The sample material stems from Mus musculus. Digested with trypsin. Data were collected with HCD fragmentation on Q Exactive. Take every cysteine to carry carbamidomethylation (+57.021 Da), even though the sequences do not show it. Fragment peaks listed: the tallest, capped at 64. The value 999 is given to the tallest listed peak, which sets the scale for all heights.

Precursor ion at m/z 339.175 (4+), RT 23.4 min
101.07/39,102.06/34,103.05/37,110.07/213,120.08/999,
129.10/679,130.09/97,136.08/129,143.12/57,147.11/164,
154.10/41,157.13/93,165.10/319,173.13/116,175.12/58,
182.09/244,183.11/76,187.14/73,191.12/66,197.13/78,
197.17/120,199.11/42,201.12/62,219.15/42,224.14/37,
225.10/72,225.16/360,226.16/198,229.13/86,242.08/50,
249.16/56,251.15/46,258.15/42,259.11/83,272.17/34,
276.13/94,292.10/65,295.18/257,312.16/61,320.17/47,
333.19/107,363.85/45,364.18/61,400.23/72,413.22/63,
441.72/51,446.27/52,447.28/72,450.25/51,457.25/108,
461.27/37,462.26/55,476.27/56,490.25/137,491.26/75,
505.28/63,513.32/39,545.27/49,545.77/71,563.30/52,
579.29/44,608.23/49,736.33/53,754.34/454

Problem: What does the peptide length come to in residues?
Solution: Peptide length = 11 residues.

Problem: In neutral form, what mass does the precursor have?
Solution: The expression (m/z − 1.00728) × 4 evaluates to 1352.671 Da.

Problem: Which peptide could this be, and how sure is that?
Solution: VFQPKPEDHEK (0.99)

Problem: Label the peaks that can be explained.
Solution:
  101.07 imm. Q
  102.06 imm. E
  110.07 imm. H
  120.08 imm. F
  129.10 y1-H2O
  130.09 y1-NH3
  147.11 y1
  219.15 a2
  229.13 b2-H2O
  258.15 y2-H2O
  413.22 y3
  441.72 y7 2+
  490.25 y8 2+
  545.27 y9-H2O 2+
  545.77 y9-NH3 2+
  608.23 internal PEDHE
  736.33 y6-H2O
  754.34 y6

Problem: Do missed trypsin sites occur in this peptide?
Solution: No.

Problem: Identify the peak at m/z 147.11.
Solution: Peak m/z 147.11 -> y1: the last residue (K), charge 1+.

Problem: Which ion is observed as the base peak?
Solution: m/z 120.08 is imm. F: the immonium ion of phenylalanine.